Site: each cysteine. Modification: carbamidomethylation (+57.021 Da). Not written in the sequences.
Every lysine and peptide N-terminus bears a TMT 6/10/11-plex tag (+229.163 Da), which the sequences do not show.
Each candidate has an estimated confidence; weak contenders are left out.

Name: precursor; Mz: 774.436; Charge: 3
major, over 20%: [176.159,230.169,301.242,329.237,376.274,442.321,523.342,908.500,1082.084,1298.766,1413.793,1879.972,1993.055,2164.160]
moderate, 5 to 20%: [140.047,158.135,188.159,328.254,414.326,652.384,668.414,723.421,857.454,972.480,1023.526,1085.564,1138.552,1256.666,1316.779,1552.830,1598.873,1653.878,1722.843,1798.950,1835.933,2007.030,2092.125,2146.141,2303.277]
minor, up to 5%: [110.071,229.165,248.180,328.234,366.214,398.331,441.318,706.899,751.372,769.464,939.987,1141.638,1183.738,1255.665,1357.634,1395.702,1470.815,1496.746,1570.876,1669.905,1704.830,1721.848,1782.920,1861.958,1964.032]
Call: VLPETGKDDGQAEFK
Reliability: very strong
Runners-up: none found
Mods: only the fixed ones
Molecular formula: C95[13C]12H172N21[15N]3O32
Theoretical neutral mass: 2320.2883 Da
Share of listed intensity explained: 68%
Backbone bonds with an ion: 13 of 14
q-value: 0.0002
Precursor neutral mass: 2320.286 Da
Residues whose order the peaks leave open: G6-K7
Ion assignments: cleaved tag at 230.169 | b1 at 329.237 | y13 at 1879.972 | b2 at 442.321 | b9 at 1413.793 | y6 at 908.500 | a1 at 301.242 | y14 at 1993.055 | y1 at 376.274 | y2 at 523.342 | b8 at 1298.766 | y7 at 1023.526 | y11 at 1653.878 | y4 at 723.421 | b13 at 1798.950 | a2 at 414.326 | y3 at 652.384 | b4 at 668.414 | b11 at 1598.873 | int. PETGKD at 857.454 | y10 at 1552.830 | y8 at 1138.552 | y13-H2O at 1861.958 | b12 at 1669.905 | y12 at 1782.920 | b7 at 1183.738 | b10 at 1470.815 | b5 at 769.464 | a11 at 1570.876

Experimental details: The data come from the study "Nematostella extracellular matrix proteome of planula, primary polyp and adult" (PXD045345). The specimen is from Nematostella vectensis. Conditions of this sample: material: decellularized mesoglea (extracellular matrix). Digestion of the proteins employed trypsin. Mass spectrometer: Q Exactive.